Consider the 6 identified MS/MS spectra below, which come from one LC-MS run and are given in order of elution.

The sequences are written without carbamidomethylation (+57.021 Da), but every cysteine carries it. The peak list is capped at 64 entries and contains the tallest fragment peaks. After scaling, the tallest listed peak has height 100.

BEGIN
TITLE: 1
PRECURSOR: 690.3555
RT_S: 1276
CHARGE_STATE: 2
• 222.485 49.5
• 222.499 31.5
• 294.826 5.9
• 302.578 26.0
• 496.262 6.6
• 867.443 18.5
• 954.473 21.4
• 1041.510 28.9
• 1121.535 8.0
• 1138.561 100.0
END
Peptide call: (+42.01)-AKPSSGTVNPHSR, 0.90
Modified residues: acetylation on the N-terminus
Formula: C57H94N20O20
Calculated monoisotopic mass: 1378.6953 Da
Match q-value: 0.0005
Assignments: y4 = 496.262; y8 = 867.443; y9 = 954.473; y10 = 1041.510; y11-NH3 = 1121.535; y11 = 1138.561

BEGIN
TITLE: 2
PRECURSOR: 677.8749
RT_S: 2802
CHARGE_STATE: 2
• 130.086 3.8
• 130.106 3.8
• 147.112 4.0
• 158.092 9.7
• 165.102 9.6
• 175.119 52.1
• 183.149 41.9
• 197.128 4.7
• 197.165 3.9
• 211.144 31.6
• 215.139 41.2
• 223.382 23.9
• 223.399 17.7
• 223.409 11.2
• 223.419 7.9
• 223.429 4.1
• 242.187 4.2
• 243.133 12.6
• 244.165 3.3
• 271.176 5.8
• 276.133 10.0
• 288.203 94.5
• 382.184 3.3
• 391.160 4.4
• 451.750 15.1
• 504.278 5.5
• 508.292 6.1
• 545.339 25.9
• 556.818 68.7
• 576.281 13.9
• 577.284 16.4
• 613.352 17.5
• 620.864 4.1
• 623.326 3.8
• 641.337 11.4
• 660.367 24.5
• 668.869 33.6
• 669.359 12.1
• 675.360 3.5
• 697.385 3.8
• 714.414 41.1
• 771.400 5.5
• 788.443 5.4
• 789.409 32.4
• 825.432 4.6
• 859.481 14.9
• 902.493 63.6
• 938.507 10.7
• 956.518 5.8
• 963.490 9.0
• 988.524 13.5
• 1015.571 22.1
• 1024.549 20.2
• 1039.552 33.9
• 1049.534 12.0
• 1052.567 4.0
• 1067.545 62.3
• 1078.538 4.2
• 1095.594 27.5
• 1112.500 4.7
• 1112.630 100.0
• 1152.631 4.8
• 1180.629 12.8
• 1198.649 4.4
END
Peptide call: ELAGNRPLSELR, 0.99
Modified residues: none
Formula: C57H99N19O19
Calculated monoisotopic mass: 1353.7365 Da
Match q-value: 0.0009
Assignments: y1-NH3 = 158.092; y1 = 175.119; internal-PL-CO = 183.149; internal-PL = 211.144; a2 = 215.139; b2 = 243.133; y2-NH3 = 271.176; y2 = 288.203; y4 = 504.278; y10^2 = 556.818; y11^2 = 613.352; b6-H2O = 623.326; b6 = 641.337; precursor-H2O^2 = 668.869; precursor-NH3^2 = 669.359; y6-NH3 = 697.385; y6 = 714.414; b9 = 938.507; y9-NH3 = 1024.549; a10 = 1039.552; b10-H2O = 1049.534; b10 = 1067.545; y10-NH3 = 1095.594; a11 = 1152.631; b11 = 1180.629
Probable co-eluting peptide: ETHEAIAIAMNR (2+), giving y6 = 675.360; y7 = 788.443; y8 = 859.481; y9 = 988.524

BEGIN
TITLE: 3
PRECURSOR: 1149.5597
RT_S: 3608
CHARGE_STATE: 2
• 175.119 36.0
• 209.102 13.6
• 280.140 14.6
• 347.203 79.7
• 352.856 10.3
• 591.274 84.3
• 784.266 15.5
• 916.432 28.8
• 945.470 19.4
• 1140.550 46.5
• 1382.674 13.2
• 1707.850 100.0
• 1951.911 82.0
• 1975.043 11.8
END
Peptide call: AHAESVNLQFERPLDEDTAR, 0.90
Modified residues: none
Formula: C97H152N30O35
Calculated monoisotopic mass: 2297.1036 Da
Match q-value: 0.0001
Assignments: y1 = 175.119; b2 = 209.102; b3 = 280.140; y3 = 347.203; y5 = 591.274; y8 = 916.432; y16^2 = 945.470; precursor-H2O^2 = 1140.550; b12 = 1382.674; b15 = 1707.850; b17 = 1951.911

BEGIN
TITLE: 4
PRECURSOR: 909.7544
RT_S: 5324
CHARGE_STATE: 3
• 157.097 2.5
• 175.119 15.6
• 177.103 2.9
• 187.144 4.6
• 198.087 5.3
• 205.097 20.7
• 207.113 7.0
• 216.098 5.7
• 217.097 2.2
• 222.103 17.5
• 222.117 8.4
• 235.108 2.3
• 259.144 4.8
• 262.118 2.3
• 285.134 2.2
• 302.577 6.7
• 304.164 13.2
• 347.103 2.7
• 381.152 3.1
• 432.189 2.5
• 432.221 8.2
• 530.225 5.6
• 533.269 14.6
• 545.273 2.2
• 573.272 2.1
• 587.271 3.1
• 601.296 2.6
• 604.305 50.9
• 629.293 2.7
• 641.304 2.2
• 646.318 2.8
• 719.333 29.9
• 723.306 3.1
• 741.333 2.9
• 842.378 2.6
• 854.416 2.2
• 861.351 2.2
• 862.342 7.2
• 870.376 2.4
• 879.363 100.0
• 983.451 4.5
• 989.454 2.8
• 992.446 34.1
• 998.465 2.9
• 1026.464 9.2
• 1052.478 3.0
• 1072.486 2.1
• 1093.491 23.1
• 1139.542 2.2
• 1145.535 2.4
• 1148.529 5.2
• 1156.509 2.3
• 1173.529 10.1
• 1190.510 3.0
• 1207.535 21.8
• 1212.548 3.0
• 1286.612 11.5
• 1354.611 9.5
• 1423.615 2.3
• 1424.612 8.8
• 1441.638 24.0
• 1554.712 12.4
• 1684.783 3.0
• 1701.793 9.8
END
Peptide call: FGVENVNEHFISFNTICDATQER, 0.99
Modified residues: only the fixed ones
Formula: C118H175N33O40S
Calculated monoisotopic mass: 2726.2395 Da
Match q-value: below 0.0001
Assignments: internal-GV = 157.097; y1 = 175.119; a2 = 177.103; internal-NT-H2O = 198.087; b2 = 205.097; internal-SF-CO = 207.113; internal-NT = 216.098; internal-SF-H2O = 217.097; internal-SF = 235.108; internal-FN = 262.118; internal-HF = 285.134; b3 = 304.164; internal-CDA = 347.103; internal-NEH = 381.152; y3 = 432.221; b5-NH3 = 530.225; y4 = 533.269; b10^2 = 587.271; y5 = 604.305; b6-NH3 = 629.293; b6 = 646.318; y6 = 719.333; y7-H2O = 861.351; y7-NH3 = 862.342; y7 = 879.363; y8 = 992.446; a9 = 998.465; b9 = 1026.464; y9 = 1093.491; a10 = 1145.535; b20^2 = 1148.529; b10-NH3 = 1156.509; b10 = 1173.529; y10-NH3 = 1190.510; y10 = 1207.535; b21^2 = 1212.548; b11 = 1286.612; y11 = 1354.611; y12-H2O = 1423.615; y12-NH3 = 1424.612; y12 = 1441.638; y13 = 1554.712; y14-NH3 = 1684.783; y14 = 1701.793

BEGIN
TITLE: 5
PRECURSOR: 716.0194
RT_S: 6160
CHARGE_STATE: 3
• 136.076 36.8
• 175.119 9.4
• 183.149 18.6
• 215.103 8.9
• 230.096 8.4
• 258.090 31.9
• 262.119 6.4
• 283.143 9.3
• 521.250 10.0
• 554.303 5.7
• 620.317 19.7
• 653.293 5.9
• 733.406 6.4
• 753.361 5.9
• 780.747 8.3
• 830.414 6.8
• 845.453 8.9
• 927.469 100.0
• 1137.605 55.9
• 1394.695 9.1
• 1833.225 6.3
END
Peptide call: VDYFNLPCPIPFEELHR, 0.90
Modified residues: only the fixed ones
Formula: C100H144N24O27S
Calculated monoisotopic mass: 2145.0353 Da
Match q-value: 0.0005
Assignments: imm. Y = 136.076; y1 = 175.119; b2 = 215.103; internal-PC-CO = 230.096; internal-PC = 258.090; internal-FN = 262.119; y4 = 554.303; internal-PFEELH = 753.361; y6 = 830.414; y7 = 927.469; y9 = 1137.605; y11 = 1394.695

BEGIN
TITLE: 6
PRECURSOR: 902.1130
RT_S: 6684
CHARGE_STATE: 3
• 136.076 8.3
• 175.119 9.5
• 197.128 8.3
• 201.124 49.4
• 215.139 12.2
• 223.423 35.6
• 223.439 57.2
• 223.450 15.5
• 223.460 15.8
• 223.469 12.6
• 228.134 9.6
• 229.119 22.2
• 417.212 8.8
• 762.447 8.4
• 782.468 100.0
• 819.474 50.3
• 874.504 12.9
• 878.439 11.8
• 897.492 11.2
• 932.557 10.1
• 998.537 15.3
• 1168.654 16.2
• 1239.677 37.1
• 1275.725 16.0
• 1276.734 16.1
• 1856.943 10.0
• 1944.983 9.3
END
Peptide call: DLANSPYSPEYDIAGITDPFLHIR, 0.90
Modified residues: none
Formula: C123H182N30O39
Calculated monoisotopic mass: 2703.3180 Da
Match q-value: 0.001
Assignments: imm. Y = 136.076; y1 = 175.119; internal-IT-H2O = 197.128; a2 = 201.124; internal-IT = 215.139; b2 = 229.119; y6 = 782.468; y7 = 897.492; y8 = 998.537; y10 = 1168.654; y11 = 1239.677; y16 = 1856.943

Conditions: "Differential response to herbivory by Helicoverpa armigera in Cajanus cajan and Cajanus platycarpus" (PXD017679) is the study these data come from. Taxonomy: Cajanus cajan. Leaf proteomes of pod borer susceptible Cajanus cajan and resistant wild relative Cajanus platycarpus are compared after Helicoverpa armigera herbivory. The design likely includes control and herbivore-fed leaves at time points such as 96 h. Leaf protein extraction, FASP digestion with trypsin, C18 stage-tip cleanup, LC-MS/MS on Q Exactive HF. The sample: material: leaf. Protein cleavage by trypsin. MS/MS acquired on Q Exactive HF.